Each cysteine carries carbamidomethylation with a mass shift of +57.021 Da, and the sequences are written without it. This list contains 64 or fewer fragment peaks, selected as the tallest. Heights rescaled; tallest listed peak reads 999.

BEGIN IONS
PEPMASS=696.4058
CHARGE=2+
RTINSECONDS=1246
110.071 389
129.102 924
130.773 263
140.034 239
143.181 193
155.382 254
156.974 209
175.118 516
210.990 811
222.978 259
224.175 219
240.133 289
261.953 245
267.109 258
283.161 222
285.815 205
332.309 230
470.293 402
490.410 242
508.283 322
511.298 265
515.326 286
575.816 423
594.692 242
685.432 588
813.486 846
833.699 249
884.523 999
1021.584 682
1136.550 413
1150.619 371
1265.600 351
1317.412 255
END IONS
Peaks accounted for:
y(1) +R: 175.118
y(4) +INL: 515.326
y(6) +AV: 685.432
y(7) +Q: 813.486
y(8) +A: 884.523
y(9) +H: 1021.584
y(9)^2: 511.298
y(10) +E: 1150.619
y(10)^2: 575.816
b(4): 508.283
b(2)-18: 224.175
EH internal: 267.109
H immonium: 110.071
Putative peptide: KLEHAQAVINLR
ID confidence: 99%
PTMs: none; Precursor mass error: -5.3 ppm; From protein: PC3-like endoprotease variant B (LOC116304938, A0A6P8ITN1); Protein positions: 518-529

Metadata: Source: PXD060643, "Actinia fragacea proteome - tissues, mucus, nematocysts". This sample is of Actinia fragacea origin. Enzyme used for proteolysis: trypsin. Spectra were acquired by HCD fragmentation; the instrument was Q Exactive HF.